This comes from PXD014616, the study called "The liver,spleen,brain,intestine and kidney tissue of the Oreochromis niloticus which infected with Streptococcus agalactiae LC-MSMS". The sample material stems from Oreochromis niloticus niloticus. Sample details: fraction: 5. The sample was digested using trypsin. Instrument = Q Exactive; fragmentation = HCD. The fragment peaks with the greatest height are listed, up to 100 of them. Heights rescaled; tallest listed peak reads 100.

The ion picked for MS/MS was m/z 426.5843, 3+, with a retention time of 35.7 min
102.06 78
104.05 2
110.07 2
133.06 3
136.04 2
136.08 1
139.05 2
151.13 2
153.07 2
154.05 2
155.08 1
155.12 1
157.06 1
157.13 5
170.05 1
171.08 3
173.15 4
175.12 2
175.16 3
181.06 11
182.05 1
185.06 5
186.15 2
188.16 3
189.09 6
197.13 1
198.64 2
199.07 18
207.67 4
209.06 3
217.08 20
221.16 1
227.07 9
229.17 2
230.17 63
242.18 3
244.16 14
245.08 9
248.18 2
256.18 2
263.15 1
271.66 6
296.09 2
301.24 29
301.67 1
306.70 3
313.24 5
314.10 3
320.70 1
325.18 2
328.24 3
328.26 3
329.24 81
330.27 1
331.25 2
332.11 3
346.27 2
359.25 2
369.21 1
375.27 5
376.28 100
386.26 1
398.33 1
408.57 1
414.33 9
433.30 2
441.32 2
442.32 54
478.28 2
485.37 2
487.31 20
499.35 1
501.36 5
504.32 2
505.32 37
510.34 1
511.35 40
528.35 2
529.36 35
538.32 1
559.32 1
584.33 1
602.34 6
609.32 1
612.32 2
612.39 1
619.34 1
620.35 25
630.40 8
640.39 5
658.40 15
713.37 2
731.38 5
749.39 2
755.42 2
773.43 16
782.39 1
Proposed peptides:
- [TMT6plex]-VISEDEK[TMT6plex]: near certain
Molecular formula: C50[13C]8H98N10[15N]2O19
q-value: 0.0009
Source protein: 60S ribosomal protein L13 (RPL13, I3JF29)
Organism: Oreochromis niloticus
Precursor neutral mass: 1276.731 Da
Peak labels: imm E (102.06), internal SE-CO (189.09), internal SE-H2O (199.07), internal SE (217.08), internal ED-H2O (227.07), cleaved tag (230.17), y2-H2O++ (244.16), internal ED (245.08), a1 (301.24), y3-H2O++ (301.67), internal SED-H2O (314.10), b1 (329.24), internal SED (332.11), y1-NH3 (359.25), y1 (376.28), a2 (414.33), b2 (442.32), y2-H2O (487.31), a3 (501.36), y2 (505.32), b3-H2O (511.35), b3 (529.36), y3-H2O (602.34), y3 (620.35), a4 (630.40), b4-H2O (640.39), b4 (658.40), y4-H2O (731.38), y4 (749.39), b5-H2O (755.42), b5 (773.43)